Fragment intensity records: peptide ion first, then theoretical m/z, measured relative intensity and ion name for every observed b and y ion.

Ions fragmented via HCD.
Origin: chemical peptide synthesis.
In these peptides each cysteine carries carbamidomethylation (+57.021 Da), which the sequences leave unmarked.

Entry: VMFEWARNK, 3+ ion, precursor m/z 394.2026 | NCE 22
BEGIN PEAKS
mz[231.116]=80 b(2)
mz[337.690]=50 y(5)++
mz[402.212]=60 y(6)++
mz[417.257]=10 y(3)
mz[475.746]=1000 y(7)++
mz[488.294]=50 y(4)
mz[541.266]=650 y(8)++
mz[674.373]=100 y(5)
mz[803.416]=40 y(6)
END PEAKS

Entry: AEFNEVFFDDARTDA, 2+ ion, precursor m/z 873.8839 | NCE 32
BEGIN PEAKS
mz[201.087]=290 b(2)
mz[306.130]=10 y(3)
mz[348.155]=80 b(3)
mz[462.231]=80 y(4)
mz[533.268]=490 y(5)
mz[591.241]=180 b(5)
mz[648.295]=230 y(6)
mz[690.309]=30 b(6)
mz[763.322]=200 y(7)
mz[910.390]=440 y(8)
mz[1057.458]=1000 y(9)
mz[1156.527]=370 y(10)
mz[1285.570]=130 y(11)
mz[1399.612]=100 y(12)
mz[1546.681]=40 y(13)
END PEAKS

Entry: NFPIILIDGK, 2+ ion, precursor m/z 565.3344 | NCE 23
BEGIN PEAKS
mz[204.134]=20 y(2)
mz[262.119]=350 b(2)
mz[319.161]=20 y(3)
mz[359.171]=20 b(3)
mz[432.245]=20 y(4)
mz[434.779]=860 y(8)++
mz[508.313]=60 y(9)++
mz[545.329]=40 y(5)
mz[658.413]=70 y(6)
mz[771.497]=40 y(7)
mz[868.550]=1000 y(8)
END PEAKS